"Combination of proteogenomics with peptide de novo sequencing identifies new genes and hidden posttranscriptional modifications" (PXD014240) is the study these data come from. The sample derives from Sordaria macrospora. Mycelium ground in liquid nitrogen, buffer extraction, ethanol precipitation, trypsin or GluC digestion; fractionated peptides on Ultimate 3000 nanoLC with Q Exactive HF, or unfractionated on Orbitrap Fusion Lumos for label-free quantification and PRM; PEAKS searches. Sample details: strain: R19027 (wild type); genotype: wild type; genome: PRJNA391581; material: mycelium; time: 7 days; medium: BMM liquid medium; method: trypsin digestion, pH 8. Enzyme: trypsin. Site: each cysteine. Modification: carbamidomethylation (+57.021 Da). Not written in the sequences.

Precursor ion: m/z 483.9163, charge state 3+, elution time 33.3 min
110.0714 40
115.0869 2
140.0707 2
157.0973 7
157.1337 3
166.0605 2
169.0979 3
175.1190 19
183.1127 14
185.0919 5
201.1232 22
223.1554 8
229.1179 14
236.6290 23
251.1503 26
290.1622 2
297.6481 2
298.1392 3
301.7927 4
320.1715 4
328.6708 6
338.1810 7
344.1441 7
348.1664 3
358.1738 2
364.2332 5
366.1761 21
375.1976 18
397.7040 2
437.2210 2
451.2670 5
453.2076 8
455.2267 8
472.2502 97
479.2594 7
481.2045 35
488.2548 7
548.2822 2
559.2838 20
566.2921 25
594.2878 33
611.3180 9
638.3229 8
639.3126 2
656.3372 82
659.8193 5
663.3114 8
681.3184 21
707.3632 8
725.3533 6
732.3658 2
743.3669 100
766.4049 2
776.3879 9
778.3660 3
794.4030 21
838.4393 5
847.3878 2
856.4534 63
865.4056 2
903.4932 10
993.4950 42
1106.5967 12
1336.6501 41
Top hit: LDDIHLSPSPAER 0.99
Modifications: none | Molecular formula: C62H100N18O22 | Theoretical neutral mass: 1448.7260 Da | Precursor mass error: +0.8 ppm | Intensity explained: 86% | Taxon: Sordaria macrospora | Observed mass: 1448.727 Da | Stretches of unproven order: I4-H5, A11-E12
Labelled peaks: 110.0714 is immonium H | 157.0973 is int SP-CO | 169.0979 is int PA | 175.1190 is y1 | 185.0919 is int SP | 201.1232 is a2 | 223.1554 is int IH-CO | 229.1179 is b2 | 236.6290 is y4++ | 251.1503 is int IH | 297.6481 is b5++ | 298.1392 is int PAE | 320.1715 is int HLS-H2O | 328.6708 is y6++ | 338.1810 is int HLS | 344.1441 is b3 | 358.1738 is y3-NH3 | 364.2332 is int IHL | 366.1761 is int DIH | 375.1976 is y3 | 397.7040 is b7++ | 437.2210 is b8-H2O++ | 451.2670 is int IHLS | 455.2267 is y4-NH3 | 472.2502 is y4 | 479.2594 is int DIHL | 481.2045 is int DDIH | 488.2548 is y9-H2O++ | 559.2838 is y5 | 566.2921 is a5 | 594.2878 is b5 | 611.3180 is y11++ | 639.3126 is y6-NH3 | 656.3372 is y6 | 659.8193 is y12-H2O++ | 707.3632 is b6 | 725.3533 is y7-H2O | 743.3669 is y7 | 766.4049 is a7 | 776.3879 is b7-H2O | 794.4030 is b7 | 838.4393 is y8-H2O | 856.4534 is y8 | 1106.5967 is y10 | 1336.6501 is y12